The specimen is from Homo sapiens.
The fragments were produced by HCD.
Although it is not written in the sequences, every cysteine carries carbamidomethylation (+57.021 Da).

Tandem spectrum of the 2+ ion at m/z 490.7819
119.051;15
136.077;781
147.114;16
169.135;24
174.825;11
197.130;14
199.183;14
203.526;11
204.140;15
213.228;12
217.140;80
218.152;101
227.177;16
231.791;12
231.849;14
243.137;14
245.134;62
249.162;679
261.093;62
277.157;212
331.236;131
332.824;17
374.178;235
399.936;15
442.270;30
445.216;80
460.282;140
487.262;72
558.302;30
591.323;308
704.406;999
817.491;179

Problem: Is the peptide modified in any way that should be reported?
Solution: None.

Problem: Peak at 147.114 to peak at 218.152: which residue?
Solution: Measured gap 71.038 versus residue mass 71.037: a match to alanine (A).

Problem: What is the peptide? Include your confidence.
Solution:
- YLLMELAK: 0.99

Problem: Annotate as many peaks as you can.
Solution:
136.08  Imm-Y
147.11  y1+
199.18  internal-LL-CO
217.14  internal-LM-CO
218.15  y2+
227.18  internal-LL
243.14  internal-EL
245.13  internal-LM
249.16  a2+
261.09  internal-ME
277.16  b2+
331.24  y3+
374.18  internal-LME
442.27  y4-H2O+
445.22  internal-MELA
460.28  y4+
487.26  internal-LLME
591.32  y5+
704.41  y6+
817.49  y7+

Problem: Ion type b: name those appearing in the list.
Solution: b2.

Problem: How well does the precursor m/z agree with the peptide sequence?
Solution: Against the calculated m/z of 490.7779, the error is +8.2 ppm.

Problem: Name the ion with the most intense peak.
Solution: The peak at m/z 704.406 is assigned to y6+, which represents the last 6 residues (LMELAK), charge 1+.

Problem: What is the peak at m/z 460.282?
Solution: Peak at m/z 460.282, assigned y4+: the last 4 residues (ELAK), charge 1+.